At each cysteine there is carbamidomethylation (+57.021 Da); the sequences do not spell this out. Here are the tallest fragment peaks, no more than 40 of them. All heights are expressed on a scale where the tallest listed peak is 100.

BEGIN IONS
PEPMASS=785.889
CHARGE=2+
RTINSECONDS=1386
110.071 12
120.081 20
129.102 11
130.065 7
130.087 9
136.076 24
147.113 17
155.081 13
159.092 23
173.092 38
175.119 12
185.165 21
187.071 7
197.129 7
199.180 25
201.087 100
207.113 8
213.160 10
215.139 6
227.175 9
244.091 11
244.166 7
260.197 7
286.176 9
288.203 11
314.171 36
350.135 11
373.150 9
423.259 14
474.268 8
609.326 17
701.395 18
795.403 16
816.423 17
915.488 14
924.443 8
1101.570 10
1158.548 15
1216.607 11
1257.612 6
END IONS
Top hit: AEIVSFEWGEYLK, very likely
Modified residues: none | Formula: C75H107N15O22 | Calculated monoisotopic mass: 1569.7715 Da | Intensity explained: 68% | Bonds covered: 9 of 12 | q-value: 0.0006 | Neutral mass: 1569.763 Da | Order not fixed by the main ion series: A1-E2, S5-F6, G9-E10
Fragment annotation: 120.081 [imm. F], 129.102 [y1-H2O], 130.087 [y1-NH3], 136.076 [imm. Y], 147.113 [y1], 159.092 [imm. W], 173.092 [a2], 185.165 [internal-IV-CO], 187.071 [internal-GE], 201.087 [b2], 213.160 [internal-IV], 260.197 [y2], 286.176 [a3], 314.171 [b3], 350.135 [internal-GEY], 373.150 [internal-EWG], 423.259 [y3], 609.326 [y5], 795.403 [y6], 924.443 [y7], 1158.548 [y9], 1257.612 [y10]

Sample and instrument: Peptides were generated by digestion with trypsin. The measurements used Q Exactive as the mass spectrometer and HCD for fragmentation.